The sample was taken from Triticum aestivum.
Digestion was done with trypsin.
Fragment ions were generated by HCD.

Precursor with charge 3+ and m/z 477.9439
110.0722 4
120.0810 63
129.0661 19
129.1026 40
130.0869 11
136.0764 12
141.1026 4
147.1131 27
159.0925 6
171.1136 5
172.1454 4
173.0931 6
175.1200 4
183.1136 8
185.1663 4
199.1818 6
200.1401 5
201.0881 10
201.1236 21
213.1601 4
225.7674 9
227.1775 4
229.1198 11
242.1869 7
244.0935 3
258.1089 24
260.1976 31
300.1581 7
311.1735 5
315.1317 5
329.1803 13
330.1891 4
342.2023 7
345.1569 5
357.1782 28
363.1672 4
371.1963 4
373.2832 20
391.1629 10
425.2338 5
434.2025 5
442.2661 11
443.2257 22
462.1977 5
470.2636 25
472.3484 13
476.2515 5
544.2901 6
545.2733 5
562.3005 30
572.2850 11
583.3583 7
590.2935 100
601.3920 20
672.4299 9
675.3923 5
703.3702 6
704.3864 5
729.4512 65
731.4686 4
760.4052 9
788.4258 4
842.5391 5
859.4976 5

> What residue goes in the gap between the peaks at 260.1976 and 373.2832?
Delta = 113.0856; match: leucine or isoleucine (L/I) (residue mass 113.0841).

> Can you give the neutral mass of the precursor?
In daltons, 1430.810, from (m/z − 1.00728) × 3.

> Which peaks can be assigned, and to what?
[(147.1131, "y1+"), (260.1976, "y2+"), (373.2832, "y3+"), (472.3484, "y4+"), (601.3920, "y5+"), (672.4299, "y6+"), (729.4512, "y7+"), (842.5391, "y8+"), (200.1401, "b2+"), (329.1803, "b3+"), (443.2257, "b5+"), (590.2935, "b6+"), (703.3702, "b7+"), (760.4052, "b8+"), (129.1026, "y1-H2O+"), (130.0869, "y1-NH3+"), (242.1869, "y2-H2O+"), (183.1136, "b2-NH3+"), (311.1735, "b3-H2O+"), (572.2850, "b6-H2O+"), (172.1454, "a2+"), (562.3005, "a6+"), (129.0661, "GA internal"), (171.1136, "LG internal"), (173.0931, "AE-CO internal"), (185.1663, "VI-CO internal"), (199.1818, "IL-CO internal"), (201.0881, "AE internal"), (201.1236, "EV-CO internal"), (213.1601, "VI internal"), (227.1775, "IL internal"), (229.1198, "EV internal"), (244.0935, "EGG internal"), (258.1089, "AEG internal"), (300.1581, "AEV internal"), (315.1317, "AEGG internal"), (342.2023, "EVI internal"), (357.1782, "GAEV internal"), (391.1629, "EGGF internal"), (120.0810, "F immonium")]

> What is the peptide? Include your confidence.
KAEGGFLGAEVILK, 0.99

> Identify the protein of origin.
Aminomethyltransferase (CFC21_025505, A0A9R1JBC1), residues 309 to 322; it is shared, with other genes numbering 3.

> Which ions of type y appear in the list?
y1, y2, y3, y4, y5, y6, y7 and y8.

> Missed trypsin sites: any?
The number of missed sites is 1: after K1.

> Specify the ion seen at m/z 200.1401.
The peak at m/z 200.1401 comes from b2+, that is, the first 2 residues (KA), charge 1+.